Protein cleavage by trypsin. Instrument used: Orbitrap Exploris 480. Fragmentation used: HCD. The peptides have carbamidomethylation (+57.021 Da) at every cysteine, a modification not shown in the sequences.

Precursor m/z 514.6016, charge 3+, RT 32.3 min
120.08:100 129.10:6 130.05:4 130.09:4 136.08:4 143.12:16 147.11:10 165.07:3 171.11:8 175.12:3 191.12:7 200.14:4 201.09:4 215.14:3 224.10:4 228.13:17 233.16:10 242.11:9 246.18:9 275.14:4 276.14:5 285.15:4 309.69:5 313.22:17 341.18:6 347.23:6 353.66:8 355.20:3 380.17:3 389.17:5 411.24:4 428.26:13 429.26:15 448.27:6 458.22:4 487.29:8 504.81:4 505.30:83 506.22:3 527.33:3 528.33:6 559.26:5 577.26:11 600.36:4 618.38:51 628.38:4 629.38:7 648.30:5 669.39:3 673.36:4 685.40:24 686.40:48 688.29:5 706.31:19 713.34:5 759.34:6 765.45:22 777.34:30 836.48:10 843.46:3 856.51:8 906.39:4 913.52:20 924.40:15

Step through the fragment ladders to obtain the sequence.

Since the precursor at m/z 514.6016 has charge 3+, its neutral mass is 1540.783 Da.

We read the y series from the C-terminus, starting from water plus a proton (19.018):
y1 147.11: +128.09 = K
y2 246.18: +99.07 = V
y3 347.23: +101.05 = T
y4 448.27: +101.04 = T
y5 505.30: +57.03 = G
y6 618.38: +113.08 = L/I
y7 765.45: +147.07 = F
y8 836.48: +71.03 = A
From the final y ion to the full peptide (MH+): 705.31 = an unread stretch

From the N-terminus, the b series, with one proton (1.007) as its origin:
b2 276.14: +275.13 = a gap, perhaps F + Q, or K + M(+15.99)
b4 506.22: +230.08 = a gap, perhaps E + T
b5 577.26: +71.04 = A
b6 706.31: +129.05 = E
b7 777.34: +71.03 = A
b8 924.40: +147.06 = F

Partial sequence: [gap 275.13][gap 230.08]AEAFLGTTVK. I and L are not distinguished.

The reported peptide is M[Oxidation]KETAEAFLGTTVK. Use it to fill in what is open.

275.13 Da is M[Oxidation]K, whose residues add up to 275.130.
230.08 Da is ET, whose residues add up to 230.090.
Total: 1540.781 Da calculated, 1540.783 Da from the precursor.

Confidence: 0.99
Explained peaks: Imm-F 120.08; y1-H2O 129.10; y1-NH3 130.09; internal LG-CO 143.12; y1 147.11; internal LG 171.11; internal AE 201.09; y2 246.18; b2 276.14; y6++ 309.69; b3-CH4SO 341.18; y3 347.23; b6++ 353.66; b7-H2O++ 380.17; b7++ 389.17; y4 448.27; y5-H2O 487.29; y5 505.30; b4 506.22; b5-H2O 559.26; b5 577.26; y6-H2O 600.36; y6 618.38; b6-H2O 688.29; b6 706.31; b7-H2O 759.34; y7 765.45; b7 777.34; y8 836.48; b8-H2O 906.39; b8 924.40